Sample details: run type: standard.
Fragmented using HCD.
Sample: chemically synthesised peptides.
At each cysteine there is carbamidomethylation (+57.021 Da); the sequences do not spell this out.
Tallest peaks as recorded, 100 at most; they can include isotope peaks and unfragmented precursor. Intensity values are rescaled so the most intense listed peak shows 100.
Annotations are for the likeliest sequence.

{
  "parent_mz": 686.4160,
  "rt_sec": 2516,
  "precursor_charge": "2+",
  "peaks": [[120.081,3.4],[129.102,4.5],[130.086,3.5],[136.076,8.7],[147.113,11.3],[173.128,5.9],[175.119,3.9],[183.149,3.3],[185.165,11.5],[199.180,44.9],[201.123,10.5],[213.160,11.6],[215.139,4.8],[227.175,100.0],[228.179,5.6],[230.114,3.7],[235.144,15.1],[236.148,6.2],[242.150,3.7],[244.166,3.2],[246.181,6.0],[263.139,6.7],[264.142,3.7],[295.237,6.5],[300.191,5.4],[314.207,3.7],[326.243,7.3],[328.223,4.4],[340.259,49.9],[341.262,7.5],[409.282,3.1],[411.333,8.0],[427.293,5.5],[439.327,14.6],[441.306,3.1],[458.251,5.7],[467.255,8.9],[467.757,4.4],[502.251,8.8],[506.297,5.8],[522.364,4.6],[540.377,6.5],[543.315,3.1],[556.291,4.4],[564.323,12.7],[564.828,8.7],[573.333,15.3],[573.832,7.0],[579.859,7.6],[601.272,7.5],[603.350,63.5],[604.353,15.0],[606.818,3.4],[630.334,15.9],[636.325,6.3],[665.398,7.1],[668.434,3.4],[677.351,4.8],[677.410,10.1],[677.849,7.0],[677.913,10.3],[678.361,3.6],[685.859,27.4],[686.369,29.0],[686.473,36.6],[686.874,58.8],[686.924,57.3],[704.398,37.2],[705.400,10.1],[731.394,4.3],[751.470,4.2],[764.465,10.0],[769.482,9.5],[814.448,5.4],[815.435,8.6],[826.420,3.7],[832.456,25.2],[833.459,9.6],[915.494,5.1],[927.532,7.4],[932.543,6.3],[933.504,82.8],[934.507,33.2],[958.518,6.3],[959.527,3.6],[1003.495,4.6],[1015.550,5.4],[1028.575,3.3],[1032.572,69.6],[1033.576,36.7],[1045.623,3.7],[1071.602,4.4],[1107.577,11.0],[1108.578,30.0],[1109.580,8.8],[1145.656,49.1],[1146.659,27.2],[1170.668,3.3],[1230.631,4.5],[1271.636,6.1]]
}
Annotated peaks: 129.102 [y1-18] | 130.086 [y1-17] | 136.076 [imm Y] | 147.113 [y1] | 173.128 [int VT-28] | 185.165 [int IV-28] | 199.180 [a2] | 201.123 [int VT] | 213.160 [int IV] | 227.175 [b2] | 228.179 [b2 M+1] | 230.114 [int TQ] | 235.144 [int YV-28] | 246.181 [y2] | 263.139 [int YV] | 314.207 [int IVT] | 326.243 [int LIV] | 340.259 [b3] | 341.262 [b3 M+1] | 411.333 [a4] | 427.293 [int LIVT] | 439.327 [b4] | 458.251 [y8-18(2+)] | 467.255 [y8(2+)] | 467.757 [y8(2+) M+1] | 506.297 [y4] | 522.364 [b5-18] | 540.377 [b5] | 564.323 [y10-18(2+)] | 564.828 [y10-18(2+) M+1] | 573.333 [y10(2+)] | 573.832 [y10(2+) M+1] | 603.350 [y5] | 604.353 [y5 M+1] | 668.434 [b6] | 677.410 [parent-18(2+)] | 677.913 [parent-18(2+) M+1] | 704.398 [y6] | 705.400 [y6 M+1] | 751.470 [b7-18] | 769.482 [b7] | 814.448 [y7-18] | 815.435 [y7-17] | 832.456 [y7] | 833.459 [y7 M+1] | 915.494 [y8-18] | 933.504 [y8] | 934.507 [y8 M+1] | 1015.550 [y9-17] | 1032.572 [y9] | 1033.576 [y9 M+1] | 1145.656 [y10] | 1146.659 [y10 M+1]
Likeliest peptide: ILIVTQTPPYVK - near certain, 99%
Calculated mass: 1370.8173 Da
Residues the ladder does not order: P9-Y10